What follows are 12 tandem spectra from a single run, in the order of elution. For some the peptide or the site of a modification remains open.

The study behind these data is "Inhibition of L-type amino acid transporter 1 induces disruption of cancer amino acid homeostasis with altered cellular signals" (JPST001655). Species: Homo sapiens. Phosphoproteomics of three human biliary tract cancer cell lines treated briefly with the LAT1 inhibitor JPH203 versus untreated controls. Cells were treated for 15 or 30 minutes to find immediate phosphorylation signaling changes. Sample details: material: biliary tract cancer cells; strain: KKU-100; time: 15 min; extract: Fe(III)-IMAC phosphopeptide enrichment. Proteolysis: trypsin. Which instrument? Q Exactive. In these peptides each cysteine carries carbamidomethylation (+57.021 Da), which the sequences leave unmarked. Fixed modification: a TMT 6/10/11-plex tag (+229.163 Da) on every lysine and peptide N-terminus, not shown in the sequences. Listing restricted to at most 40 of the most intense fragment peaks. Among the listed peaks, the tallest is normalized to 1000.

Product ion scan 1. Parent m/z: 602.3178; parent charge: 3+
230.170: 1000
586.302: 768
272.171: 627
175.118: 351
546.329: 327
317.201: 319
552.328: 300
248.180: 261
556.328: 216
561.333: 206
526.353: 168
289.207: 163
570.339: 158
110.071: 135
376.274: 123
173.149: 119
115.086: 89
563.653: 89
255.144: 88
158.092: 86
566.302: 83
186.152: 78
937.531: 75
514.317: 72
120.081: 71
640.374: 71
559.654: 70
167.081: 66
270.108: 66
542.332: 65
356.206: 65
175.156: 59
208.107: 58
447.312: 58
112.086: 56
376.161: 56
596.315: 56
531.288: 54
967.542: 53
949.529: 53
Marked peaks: 175.118 y1, 272.171 y2, 317.201 b1, 586.302 b4, 556.328 b7^2, 640.374 b9^2, 158.092 y1-17, 255.144 y2-17, 561.333 y9-98^2, 289.207 a1, 596.315 precursor-18^3, 270.108 internal PGD, 526.353 internal PAK, 112.086 imm(R-17), 230.170 cleaved tag
Top candidate: SPGDPAKPASS(+79.97)PR 0.90 / SPGDPAKPAS(+79.97)SPR 0.05
Molecular formula: C69[13C]8H128N19[15N]2O26P | Protein match: Holliday junction recognition protein (HJURP, Q8NCD3) | Organism: Homo sapiens | Stretches of unproven order: P2-D4, P5-K7, P8-A9, S10-S11

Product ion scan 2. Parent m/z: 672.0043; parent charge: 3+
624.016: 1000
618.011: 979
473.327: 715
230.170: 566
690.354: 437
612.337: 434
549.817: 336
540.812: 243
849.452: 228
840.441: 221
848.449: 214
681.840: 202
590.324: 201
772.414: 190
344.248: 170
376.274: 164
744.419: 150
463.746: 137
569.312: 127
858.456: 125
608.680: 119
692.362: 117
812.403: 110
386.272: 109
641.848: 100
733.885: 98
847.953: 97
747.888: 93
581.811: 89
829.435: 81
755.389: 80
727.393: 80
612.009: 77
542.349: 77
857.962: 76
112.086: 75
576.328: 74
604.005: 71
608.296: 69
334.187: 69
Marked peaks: 376.274 y1, 473.327 y2, 549.817 y8^2, 386.272 b1, 542.349 y3-18, 540.812 y8-18^2, 692.362 y11-98^2, 112.086 imm(R-17), 230.170 cleaved tag
Top candidate: RM(+15.99)S(+79.97)SEGPPRMSPK 0.35 / RM(+15.99)SSEGPPRMS(+79.97)PK 0.30 / RM(+15.99)SS(+79.97)EGPPRMSPK 0.20
Protein match: Ataxin-2 (ATXN2, Q99700) | Organism: Homo sapiens

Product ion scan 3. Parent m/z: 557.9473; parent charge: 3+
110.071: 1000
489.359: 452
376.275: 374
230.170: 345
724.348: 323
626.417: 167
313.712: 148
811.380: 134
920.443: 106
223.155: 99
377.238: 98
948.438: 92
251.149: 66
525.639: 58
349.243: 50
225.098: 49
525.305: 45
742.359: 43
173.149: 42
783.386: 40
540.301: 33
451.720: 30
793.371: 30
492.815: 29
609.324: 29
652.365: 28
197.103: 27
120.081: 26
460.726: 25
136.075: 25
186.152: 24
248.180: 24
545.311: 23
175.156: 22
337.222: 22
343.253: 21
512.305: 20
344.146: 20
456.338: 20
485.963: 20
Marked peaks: 376.275 y1, 489.359 y2, 626.417 y3, 313.712 y3^2, 377.238 b1, 540.301 b2, 742.359 b4, 609.324 b3-18, 724.348 b4-18, 811.380 b5-98, 948.438 b6-98, 349.243 a1, 512.305 a2, 223.155 internal HL-28, 251.149 internal HL, 110.071 imm(H), 120.081 imm(F), 136.075 imm(Y), 230.170 cleaved tag
Top candidate: FYSDS(+79.97)HHLK 0.70 / FYS(+79.97)DSHHLK 0.30
Protein match: PHD finger protein 3 (PHF3, Q92576) | Organism: Homo sapiens

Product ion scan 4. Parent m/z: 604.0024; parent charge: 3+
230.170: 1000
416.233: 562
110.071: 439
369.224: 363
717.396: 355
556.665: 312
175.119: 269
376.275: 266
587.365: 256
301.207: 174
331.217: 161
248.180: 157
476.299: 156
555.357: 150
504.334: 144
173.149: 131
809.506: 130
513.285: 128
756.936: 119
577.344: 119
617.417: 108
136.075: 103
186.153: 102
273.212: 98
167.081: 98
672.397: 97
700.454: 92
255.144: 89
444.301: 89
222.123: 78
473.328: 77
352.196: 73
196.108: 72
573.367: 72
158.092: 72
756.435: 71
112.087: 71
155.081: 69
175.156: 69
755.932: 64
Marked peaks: 175.119 y1, 369.224 y3, 331.217 b1, 444.301 b2, 717.396 b5, 587.365 b7^2, 158.092 y1-17, 255.144 y2-17, 352.196 y3-17, 672.397 b9-98^2, 112.087 imm(R-17), 230.170 cleaved tag
Top candidate: TLTGDVKTS(+79.97)PPR 0.90 / TLTGDVKT(+79.97)SPPR 0.10
Molecular formula: C70[13C]8H135N18[15N]2O26P | Protein match: AKT-interacting protein (AKTIP, Q9H8T0) | Organism: Homo sapiens | Stretches of unproven order: T3-D5, V6-K7, T8-S9

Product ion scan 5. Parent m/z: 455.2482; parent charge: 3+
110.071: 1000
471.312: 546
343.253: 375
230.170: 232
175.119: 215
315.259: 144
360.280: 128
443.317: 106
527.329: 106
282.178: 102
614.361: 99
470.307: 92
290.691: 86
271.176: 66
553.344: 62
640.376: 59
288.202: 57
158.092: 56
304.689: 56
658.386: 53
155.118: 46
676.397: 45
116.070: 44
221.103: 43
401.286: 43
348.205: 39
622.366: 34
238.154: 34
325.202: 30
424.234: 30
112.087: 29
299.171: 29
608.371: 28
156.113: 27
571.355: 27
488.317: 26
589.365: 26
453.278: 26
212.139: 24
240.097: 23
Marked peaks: 175.119 y1, 288.202 y2, 401.286 y3, 488.317 y4, 589.365 y5, 343.253 b1, 471.312 b2, 608.371 b3, 304.689 b3^2, 158.092 y1-17, 271.176 y2-17, 470.307 y4-18, 571.355 y5-18, 658.386 y6-98, 315.259 a1, 443.317 a2, 110.071 imm(H), 112.087 imm(R-17), 230.170 cleaved tag
Top candidate: LQHS(+79.97)TSILR 0.65 / LQHST(+79.97)SILR 0.25 / LQHSTS(+79.97)ILR 0.10
Protein match: IQ motif and SEC7 domain-containing protein 1 (IQSEC1, Q6DN90) | Organism: Homo sapiens

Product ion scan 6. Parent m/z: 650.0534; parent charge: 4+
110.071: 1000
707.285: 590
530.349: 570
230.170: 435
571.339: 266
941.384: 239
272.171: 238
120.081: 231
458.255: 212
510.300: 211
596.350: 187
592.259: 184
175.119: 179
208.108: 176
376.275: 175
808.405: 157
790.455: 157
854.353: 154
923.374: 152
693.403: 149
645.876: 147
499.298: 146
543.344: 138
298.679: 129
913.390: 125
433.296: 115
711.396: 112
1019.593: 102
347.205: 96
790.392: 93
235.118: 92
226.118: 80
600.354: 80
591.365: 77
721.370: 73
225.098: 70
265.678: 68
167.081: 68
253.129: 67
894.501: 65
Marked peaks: 175.119 y1, 272.171 y2, 592.259 b3, 707.285 b4, 854.353 b5, 941.384 b6, 1019.593 y7-98, 510.300 y7-98^2, 645.876 y10-98^2, 711.396 y11-98^2, 923.374 b6-18, 913.390 a6, 225.098 internal SH, 235.118 internal PH, 110.071 imm(H), 120.081 imm(F), 230.170 cleaved tag
Top candidate: SCDDFSHMGTLPHSKS(+79.97)PR 0.85 / SCDDFSHMGTLPHS(+79.97)KSPR 0.15
Molecular formula: C101[13C]8H172N29[15N]2O36PS2 | Protein match: Breast cancer anti-estrogen resistance protein 3 (BCAR3, O75815) | Organism: Homo sapiens | Stretches of unproven order: S1-D3, H7-S16

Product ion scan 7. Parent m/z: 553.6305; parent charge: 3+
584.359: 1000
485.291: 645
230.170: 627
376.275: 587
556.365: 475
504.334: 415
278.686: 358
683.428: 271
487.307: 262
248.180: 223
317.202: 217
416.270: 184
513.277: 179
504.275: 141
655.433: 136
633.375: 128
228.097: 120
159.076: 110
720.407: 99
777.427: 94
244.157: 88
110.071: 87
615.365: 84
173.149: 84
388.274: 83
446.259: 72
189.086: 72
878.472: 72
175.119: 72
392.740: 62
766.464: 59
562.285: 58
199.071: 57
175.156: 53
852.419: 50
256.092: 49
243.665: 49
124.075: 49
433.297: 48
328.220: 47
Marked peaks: 376.275 y1, 504.334 y2, 633.375 y3, 720.407 y4, 777.427 y5, 878.472 y6, 317.202 b1, 416.270 b2, 487.307 y2-17, 244.157 y2-17^2, 615.365 y3-18, 485.291 b3-98, 584.359 b4-98, 683.428 b5-98, 388.274 a2, 159.076 internal TG, 230.170 cleaved tag
Top candidate: SVS(+79.97)VVTGSEQK 0.99
Molecular formula: C62[13C]8H122N15[15N]2O26P | Protein match: Centrosomal protein of 131 kDa (CEP131, Q9UPN4) | Organism: Homo sapiens | Stretches of unproven order: S3-V5

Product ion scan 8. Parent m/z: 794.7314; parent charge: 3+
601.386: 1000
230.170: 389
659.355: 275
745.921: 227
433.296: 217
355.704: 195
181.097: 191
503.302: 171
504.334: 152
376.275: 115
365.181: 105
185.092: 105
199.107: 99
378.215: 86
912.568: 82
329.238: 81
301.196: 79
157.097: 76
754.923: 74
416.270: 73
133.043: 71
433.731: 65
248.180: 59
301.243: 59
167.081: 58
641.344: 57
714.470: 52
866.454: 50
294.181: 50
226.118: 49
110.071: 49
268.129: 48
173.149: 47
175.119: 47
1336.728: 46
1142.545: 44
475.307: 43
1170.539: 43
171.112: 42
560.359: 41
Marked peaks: 376.275 y1, 433.296 y2, 504.334 y3, 601.386 y4, 301.196 y4^2, 714.470 y5, 912.568 y7, 329.238 b1, 416.270 b2, 503.302 b3, 659.355 b5-98, 301.243 a1, 475.307 a3, 157.097 internal PS-28, 167.081 internal PS-18, 171.112 internal PT-28, 181.097 internal PT-18, 185.092 internal PS, 199.107 internal PT, 226.118 internal PQ, 133.043 imm(C(cam)), 230.170 cleaved tag
Top candidate: VSSSS(+79.97)PQSGCPSPTIPAGK 0.55 / VSSS(+79.97)SPQSGCPSPTIPAGK 0.25 / VSSSSPQSGCPS(+79.97)PTIPAGK 0.10 / VSSSSPQS(+79.97)GCPSPTIPAGK 0.05
Protein match: Putative Polycomb group protein ASXL2 (ASXL2, Q76L83) | Organism: Homo sapiens

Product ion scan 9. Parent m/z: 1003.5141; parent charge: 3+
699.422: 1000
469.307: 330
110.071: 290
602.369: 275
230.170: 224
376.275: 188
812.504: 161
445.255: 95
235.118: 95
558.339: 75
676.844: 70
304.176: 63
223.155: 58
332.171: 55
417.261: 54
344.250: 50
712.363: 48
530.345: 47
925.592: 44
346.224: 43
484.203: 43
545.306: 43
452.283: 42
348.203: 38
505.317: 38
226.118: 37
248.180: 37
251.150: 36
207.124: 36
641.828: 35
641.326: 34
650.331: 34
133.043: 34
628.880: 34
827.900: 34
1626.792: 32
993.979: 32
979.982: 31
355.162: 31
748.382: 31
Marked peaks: 376.275 y1, 505.317 y2, 602.369 y3, 699.422 y4, 812.504 y5, 925.592 y6, 628.880 y9^2, 469.307 b2-98, 641.326 b9-98^2, 676.844 b10-98^2, 712.363 b11-98^2, 827.900 b13-98^2, 207.124 internal PH-28, 223.155 internal HI-28, 226.118 internal PQ, 235.118 internal PH, 251.150 internal HI, 332.171 internal PPH, 348.203 internal PHI, 355.162 internal PQE, 445.255 internal PPHI, 484.203 internal PQEE, 558.339 internal PPHIL, 110.071 imm(H), 133.043 imm(C(cam)), 230.170 cleaved tag, 641.828 b9-98^2 isotope
Top candidate: RT(+79.97)PTMPQEEAAACPPHILPPEK 0.85 / RTPT(+79.97)MPQEEAAACPPHILPPEK 0.10
Molecular formula: C123[13C]8H213N32[15N]2O40PS2 | Protein match: Cyclin-dependent kinase 12 (CDK12, Q9NYV4) | Organism: Homo sapiens | Stretches of unproven order: R1-C13, P14-H16

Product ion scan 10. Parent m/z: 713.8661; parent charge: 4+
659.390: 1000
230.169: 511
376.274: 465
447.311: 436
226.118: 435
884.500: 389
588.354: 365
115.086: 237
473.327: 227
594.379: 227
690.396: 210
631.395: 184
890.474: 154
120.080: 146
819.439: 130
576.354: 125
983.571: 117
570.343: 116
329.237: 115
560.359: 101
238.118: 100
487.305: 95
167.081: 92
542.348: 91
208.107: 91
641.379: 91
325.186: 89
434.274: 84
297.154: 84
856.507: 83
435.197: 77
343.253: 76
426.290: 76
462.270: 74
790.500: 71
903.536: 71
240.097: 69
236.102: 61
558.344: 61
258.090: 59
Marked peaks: 376.274 y1, 447.311 y2, 576.354 y3, 690.396 y4, 819.439 y5, 890.474 y6, 343.253 b1, 487.305 b3, 588.354 b4, 659.390 b5, 884.500 b7, 983.571 b8, 558.344 y3-18, 570.343 b4-18, 641.379 b5-18, 560.359 a4, 631.395 a5, 856.507 a7, 226.118 internal PQ, 297.154 internal APQ, 325.186 internal PQV, 230.169 cleaved tag
Top candidate: LGSTAPQVLSTSS(+79.97)PAQQAENEAK 0.55 / LGSTAPQVLS(+79.97)TSSPAQQAENEAK 0.20 / LGSTAPQVLSTS(+79.97)SPAQQAENEAK 0.15 / LGSTAPQVLST(+79.97)SSPAQQAENEAK 0.10
Protein match: NSFL1 cofactor p47 (NSFL1C, Q9UNZ2) | Organism: Homo sapiens

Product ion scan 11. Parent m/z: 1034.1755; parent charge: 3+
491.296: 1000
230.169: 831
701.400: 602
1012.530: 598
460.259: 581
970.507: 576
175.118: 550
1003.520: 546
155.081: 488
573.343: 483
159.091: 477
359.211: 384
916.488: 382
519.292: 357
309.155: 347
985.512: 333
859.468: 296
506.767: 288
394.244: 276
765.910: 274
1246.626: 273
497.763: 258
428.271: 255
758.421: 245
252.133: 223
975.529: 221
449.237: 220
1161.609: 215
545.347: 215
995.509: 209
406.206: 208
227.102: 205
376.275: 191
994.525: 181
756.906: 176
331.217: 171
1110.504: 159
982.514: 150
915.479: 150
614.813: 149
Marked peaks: 175.118 y1, 331.217 y2, 428.271 y3, 1110.504 y9, 359.211 b1, 460.259 b2, 573.343 b3, 701.400 b4, 758.421 b5, 859.468 b6, 916.488 b7, 1003.520 b8, 1246.626 b10, 915.479 y8-98, 1012.530 y9-98, 506.767 y9-98^2, 765.910 y15-98^2, 985.512 b8-18, 545.347 a3, 975.529 a8, 155.081 internal GP, 227.102 internal PE, 252.133 internal PPG, 309.155 internal PGPG, 406.206 internal PPGPG, 519.292 internal PPGPGI, 159.091 imm(W), 230.169 cleaved tag
Top candidate: ETIQGTGSWGPEPPGPGIPPAYSS(+79.97)PRR 0.65 / ETIQGTGSWGPEPPGPGIPPAYS(+79.97)SPRR 0.30
Protein match: Sentrin-specific protease 3 (SENP3, Q9H4L4) | Organism: Homo sapiens

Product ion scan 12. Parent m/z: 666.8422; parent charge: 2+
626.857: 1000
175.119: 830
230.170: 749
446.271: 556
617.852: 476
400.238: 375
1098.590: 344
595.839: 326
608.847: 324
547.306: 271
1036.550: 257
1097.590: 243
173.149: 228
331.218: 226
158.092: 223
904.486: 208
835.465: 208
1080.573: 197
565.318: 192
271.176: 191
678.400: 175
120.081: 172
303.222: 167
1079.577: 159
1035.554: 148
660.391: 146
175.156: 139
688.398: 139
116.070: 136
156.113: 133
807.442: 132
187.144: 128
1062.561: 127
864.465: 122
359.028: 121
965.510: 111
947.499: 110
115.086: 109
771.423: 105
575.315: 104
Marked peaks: 175.119 y1, 446.271 y4, 575.315 y5, 688.398 y6, 835.465 y7, 331.218 b1, 158.092 y1-17, 271.176 y2-17, 904.486 y8-98, 400.238 b2-98, 547.306 b3-98, 660.391 b4-98, 947.499 b7-98, 303.222 a1, 617.852 precursor-98^2, 120.081 imm(F), 230.170 cleaved tag
Top candidate: TS(+79.97)FLEGTLR 0.99
Molecular formula: C53[13C]4H95N13[15N]O20P | Protein match: Unconventional myosin-X (MYO10, Q9HD67) | Organism: Homo sapiens | Stretches of unproven order: G6-L8